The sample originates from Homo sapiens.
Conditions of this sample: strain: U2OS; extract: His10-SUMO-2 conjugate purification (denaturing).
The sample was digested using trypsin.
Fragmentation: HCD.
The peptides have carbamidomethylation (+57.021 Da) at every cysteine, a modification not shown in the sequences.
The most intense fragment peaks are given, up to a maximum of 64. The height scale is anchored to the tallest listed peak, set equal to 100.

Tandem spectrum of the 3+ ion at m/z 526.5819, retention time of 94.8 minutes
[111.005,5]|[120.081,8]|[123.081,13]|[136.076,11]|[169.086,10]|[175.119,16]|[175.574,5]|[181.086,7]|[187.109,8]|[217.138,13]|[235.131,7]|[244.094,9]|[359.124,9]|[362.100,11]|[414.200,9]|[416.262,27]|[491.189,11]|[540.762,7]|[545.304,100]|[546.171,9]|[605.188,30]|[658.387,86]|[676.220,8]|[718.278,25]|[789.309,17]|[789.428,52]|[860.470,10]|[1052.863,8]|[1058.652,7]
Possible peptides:
  DQDMDIAMIEQLR (high, 99%)
Mods: none; Chemical formula: C64H108N18O24S2; Calculated mass: 1576.7225 Da; Intensity explained: 73%; Backbone bonds with an ion: 9 of 12; Protein: Leucine-rich repeat and calponin homology domain-containing protein 1 (LRCH1, Q9Y2L9); Species: Homo sapiens; Measured neutral mass: 1576.724 Da; Residues the ladder does not order: D1-Q2, M4-D5, Q11-L12
Fragment assignments:
- y1, 175.12
- b2, 244.09
- b3, 359.12
- internal-DMD, 362.10
- y3, 416.26
- y4, 545.30
- b5, 605.19
- y5, 658.39
- b6, 718.28
- b7, 789.31
- y6, 789.43
- y7, 860.47